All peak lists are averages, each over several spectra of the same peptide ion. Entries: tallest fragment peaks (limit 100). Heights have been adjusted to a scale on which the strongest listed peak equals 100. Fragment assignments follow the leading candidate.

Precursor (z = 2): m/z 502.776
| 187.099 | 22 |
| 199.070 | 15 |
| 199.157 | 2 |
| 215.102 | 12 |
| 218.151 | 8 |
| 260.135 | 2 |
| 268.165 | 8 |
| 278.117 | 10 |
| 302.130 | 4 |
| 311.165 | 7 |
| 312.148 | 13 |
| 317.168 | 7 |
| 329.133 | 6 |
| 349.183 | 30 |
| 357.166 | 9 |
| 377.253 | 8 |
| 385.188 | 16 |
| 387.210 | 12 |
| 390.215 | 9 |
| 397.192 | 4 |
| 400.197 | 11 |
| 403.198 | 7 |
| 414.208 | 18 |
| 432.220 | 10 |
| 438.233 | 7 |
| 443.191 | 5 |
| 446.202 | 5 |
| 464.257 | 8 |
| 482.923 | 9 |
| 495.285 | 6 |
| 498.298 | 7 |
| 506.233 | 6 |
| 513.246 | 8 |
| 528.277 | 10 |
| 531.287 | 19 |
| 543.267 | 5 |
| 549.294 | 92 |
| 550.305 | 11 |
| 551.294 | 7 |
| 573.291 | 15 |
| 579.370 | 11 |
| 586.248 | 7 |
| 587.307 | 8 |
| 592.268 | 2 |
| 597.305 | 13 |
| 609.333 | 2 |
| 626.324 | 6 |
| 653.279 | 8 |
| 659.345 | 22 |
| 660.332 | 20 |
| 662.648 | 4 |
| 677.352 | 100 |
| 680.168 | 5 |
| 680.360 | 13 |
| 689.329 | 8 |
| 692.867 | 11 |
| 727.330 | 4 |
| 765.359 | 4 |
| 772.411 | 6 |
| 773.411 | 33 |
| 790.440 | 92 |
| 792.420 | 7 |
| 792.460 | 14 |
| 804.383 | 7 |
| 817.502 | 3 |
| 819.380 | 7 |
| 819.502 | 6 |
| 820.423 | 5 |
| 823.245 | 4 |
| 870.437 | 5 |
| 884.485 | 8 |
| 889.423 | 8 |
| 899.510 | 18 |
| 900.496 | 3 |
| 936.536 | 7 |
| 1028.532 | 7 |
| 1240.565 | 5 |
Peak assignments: a_2 = 187.099, b_2 = 215.102, y_2 = 218.151, y_3 = 349.183, y_7-NH3++ = 387.210, internal SLMA = 403.198, b_4-H2O = 438.233, y_5-H2O = 531.287, b_5 = 543.267, y_5 = 549.294, y_5 isotope = 550.305, y_6-H2O = 659.345, y_6-NH3 = 660.332, y_6 = 677.352, y_7-H2O = 772.411, y_7-NH3 = 773.411, y_7 = 790.440
Peptide: DVLQSLMAK
Match probability: 99%
Close rivals: -
Molecular formula: C43H77N11O14S
Calculated monoisotopic mass: 1003.5372 Da
Intensity explained: 52%
Order taken from the database: D1-V2, A8-K9

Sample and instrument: Sample: Zea mays. Acquired with CID fragmentation.